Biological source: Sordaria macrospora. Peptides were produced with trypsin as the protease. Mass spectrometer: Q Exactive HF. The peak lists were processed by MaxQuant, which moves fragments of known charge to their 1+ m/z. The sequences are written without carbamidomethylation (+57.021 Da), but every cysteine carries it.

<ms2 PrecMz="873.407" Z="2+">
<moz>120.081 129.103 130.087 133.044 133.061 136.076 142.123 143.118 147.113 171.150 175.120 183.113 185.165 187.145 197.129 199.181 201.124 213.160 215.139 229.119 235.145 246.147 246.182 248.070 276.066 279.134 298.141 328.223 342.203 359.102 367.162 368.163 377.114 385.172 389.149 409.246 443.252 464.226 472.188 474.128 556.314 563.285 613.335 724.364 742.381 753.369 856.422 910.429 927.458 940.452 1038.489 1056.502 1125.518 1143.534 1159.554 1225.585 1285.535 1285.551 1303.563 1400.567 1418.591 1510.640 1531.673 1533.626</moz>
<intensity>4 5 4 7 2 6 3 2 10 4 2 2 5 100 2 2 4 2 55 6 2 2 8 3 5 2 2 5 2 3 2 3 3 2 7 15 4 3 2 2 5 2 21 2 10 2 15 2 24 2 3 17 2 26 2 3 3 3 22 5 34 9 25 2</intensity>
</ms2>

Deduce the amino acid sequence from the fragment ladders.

For precursor m/z 873.407 and charge 2+: neutral mass 1744.799 Da.

Reading the y ions from the C-terminus, with water plus a proton (19.018) as the start:
y1 147.113: +128.095 = K
y2 246.182: +99.069 = V
y3 409.246: +163.064 = Y
y4 556.314: +147.068 = F
y5 613.335: +57.021 = G
y6 742.381: +129.046 = E
y7 856.422: +114.041 = N
y8 927.458: +71.036 = A
y9 1056.502: +129.044 = E
y10 1143.534: +87.032 = S
y11 1303.563: +160.029 = C(+57.02)
y12 1418.591: +115.028 = D
y13 1531.673: +113.082 = L/I
Last y -> MH+ (whole peptide): 214.13 = perhaps L/I + T (order unknown)

Stepping through the b ions from the N-terminus, beginning from a proton (1.007):
b2 215.139: +214.132 = perhaps L/I + T (order unknown)
b3 328.223: +113.084 = L/I
b4 443.252: +115.029 = D

That gives {214.132}LDCSEANEGFYVK; these steps do not settle the rest. I and L are not distinguished.

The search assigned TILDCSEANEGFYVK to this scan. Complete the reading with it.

The gap of 214.132 is TI, calculated 214.132.
Whole peptide: calculated 1744.798 Da, measured 1744.799.

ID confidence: 0.99
Fragment assignments: 187.15 a2, 215.14 b2, 1418.59 y12, 1143.53 y10, 1531.67 y13, 927.46 y8, 1303.56 y11, 613.34 y5, 1056.50 y9, 856.42 y7, 409.25 y3, 742.38 y6, 147.11 y1, 246.18 y2, 389.15 int(LDC), 133.04 Imm-C(cam), 136.08 Imm-Y, 229.12 int(LD), 276.07 int(DC), 556.31 y4, 129.10 y1-H2O, 328.22 b3, 443.25 b4, 120.08 Imm-F, 130.09 y1-NH3, 201.12 int(LD-CO), 359.10 int(CSE-H2O), 1038.49 y9-H2O, 1285.55 y11-H2O, 248.07 int(CS), 368.16 int(GFY), 377.11 int(CSE), 342.20 int(ILD), 910.43 y8-NH3, 1125.52 y10-H2O, 724.36 y6-H2O, 197.13 b2-H2O